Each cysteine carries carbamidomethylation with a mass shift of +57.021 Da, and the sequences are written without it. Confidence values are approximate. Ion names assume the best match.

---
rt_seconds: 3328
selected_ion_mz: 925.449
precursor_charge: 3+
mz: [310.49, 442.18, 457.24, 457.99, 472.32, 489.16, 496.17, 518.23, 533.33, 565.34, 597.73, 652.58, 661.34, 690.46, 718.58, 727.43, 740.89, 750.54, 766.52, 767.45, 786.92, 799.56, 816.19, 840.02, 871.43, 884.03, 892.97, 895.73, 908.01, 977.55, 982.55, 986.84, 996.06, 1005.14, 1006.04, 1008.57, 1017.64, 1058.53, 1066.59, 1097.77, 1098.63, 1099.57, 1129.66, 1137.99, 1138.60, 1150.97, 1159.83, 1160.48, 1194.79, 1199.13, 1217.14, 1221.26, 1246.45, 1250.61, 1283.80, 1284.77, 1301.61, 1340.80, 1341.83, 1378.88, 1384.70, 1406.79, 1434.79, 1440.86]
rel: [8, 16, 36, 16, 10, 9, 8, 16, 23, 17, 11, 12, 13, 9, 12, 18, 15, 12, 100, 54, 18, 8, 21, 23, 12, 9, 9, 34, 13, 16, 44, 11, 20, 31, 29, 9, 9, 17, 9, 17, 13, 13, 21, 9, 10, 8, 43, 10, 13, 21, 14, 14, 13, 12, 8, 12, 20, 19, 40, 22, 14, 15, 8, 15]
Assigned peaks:
457.24,y4
766.52,y7 +PLV
895.73,y8 +E
982.55,y9 +S
1097.77,y10 +D
1283.80,y11 +W
1340.80,y12 +G
727.43,y13^2 +I
518.23,b4
310.49,b5^2 +T
977.55,b8 +QTE
661.34,b11^2 +SQE
1434.79,b12 +I
1005.14,b17^2
1159.83,b20^2 +PLV
996.06,b17-H2O^2
767.45,y7 13C
1098.63,y10 13C
Proposed sequence: KYPETQTESQEIGWDSEPLVNPAR [fairly high]
Molecular formula: C121H184N32O43
Calculated mass: 2773.3195 Da
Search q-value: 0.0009
Protein match: Cilia and flagella associated protein 144 (CFAP144, F1SFB7)
Protein positions: 81-104
Taxon: Sus scrofa
Observed mass: 2773.325 Da

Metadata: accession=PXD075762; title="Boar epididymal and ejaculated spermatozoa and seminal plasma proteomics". Organism of origin: Sus scrofa domesticus. Conditions of this sample: strain: Pietrain; material: ejaculated spermatozoa; health: mature fertile; fraction: gel band 16; extract: SDS extraction, SDS-PAGE in-gel tryptic digest. Protein cleavage by trypsin. These are CID spectra acquired on LTQ Orbitrap Velos. Low-resolution MS/MS; allow 0.5 m/z on fragment masses.